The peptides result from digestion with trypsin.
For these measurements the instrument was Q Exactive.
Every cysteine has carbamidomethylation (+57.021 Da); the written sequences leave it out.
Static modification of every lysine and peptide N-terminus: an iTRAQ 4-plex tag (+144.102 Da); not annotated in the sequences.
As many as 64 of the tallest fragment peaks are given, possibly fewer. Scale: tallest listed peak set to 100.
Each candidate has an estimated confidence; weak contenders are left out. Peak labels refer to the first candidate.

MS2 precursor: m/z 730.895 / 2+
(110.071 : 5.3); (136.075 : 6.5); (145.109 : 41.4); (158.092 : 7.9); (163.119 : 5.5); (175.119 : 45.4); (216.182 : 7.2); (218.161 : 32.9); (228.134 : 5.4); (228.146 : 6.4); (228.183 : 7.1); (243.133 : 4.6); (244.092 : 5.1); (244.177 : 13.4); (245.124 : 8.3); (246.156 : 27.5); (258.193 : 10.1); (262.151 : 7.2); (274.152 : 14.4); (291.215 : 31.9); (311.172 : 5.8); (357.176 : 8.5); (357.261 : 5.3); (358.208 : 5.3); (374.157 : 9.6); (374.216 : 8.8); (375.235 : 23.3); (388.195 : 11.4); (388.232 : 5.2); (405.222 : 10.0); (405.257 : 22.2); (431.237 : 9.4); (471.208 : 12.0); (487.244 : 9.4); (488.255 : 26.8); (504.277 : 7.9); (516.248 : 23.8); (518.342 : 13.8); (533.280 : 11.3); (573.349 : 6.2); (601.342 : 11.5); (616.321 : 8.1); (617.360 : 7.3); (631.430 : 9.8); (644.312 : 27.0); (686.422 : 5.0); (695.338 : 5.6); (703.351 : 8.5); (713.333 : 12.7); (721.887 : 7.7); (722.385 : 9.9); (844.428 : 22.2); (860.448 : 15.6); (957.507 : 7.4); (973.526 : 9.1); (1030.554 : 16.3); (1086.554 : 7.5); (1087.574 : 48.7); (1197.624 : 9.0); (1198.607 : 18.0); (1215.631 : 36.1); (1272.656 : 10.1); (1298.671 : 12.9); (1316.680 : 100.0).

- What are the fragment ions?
  175.12 is y1; 262.15 is y2; 375.24 is y3; 504.28 is y4; 617.36 is y5; 860.45 is y7; 973.53 is y8; 1030.55 is y9; 1087.57 is y10; 1215.63 is y11; 246.16 is b1; 374.22 is b2; 431.24 is b3; 488.26 is b4; 601.34 is b5; 844.43 is b7; 957.51 is b8; 1086.55 is b9; 158.09 is y1-NH3; 245.12 is y2-NH3; 358.21 is y3-NH3; 1197.62 is y11-H2O; 1198.61 is y11-NH3; 218.16 is a1; 573.35 is a5; 721.89 is parent-H2O 2+; 722.39 is parent-NH3 2+; 228.13 is internal NL; 243.13 is internal LE; 244.09 is internal EN; 357.18 is internal LEN; 145.11 is whole tag

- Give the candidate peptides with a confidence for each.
  TQGGLENLELSR, 99%

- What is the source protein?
  ER membrane protein complex subunit 2 (Emc2, Q9CRD2), residues 201 to 212.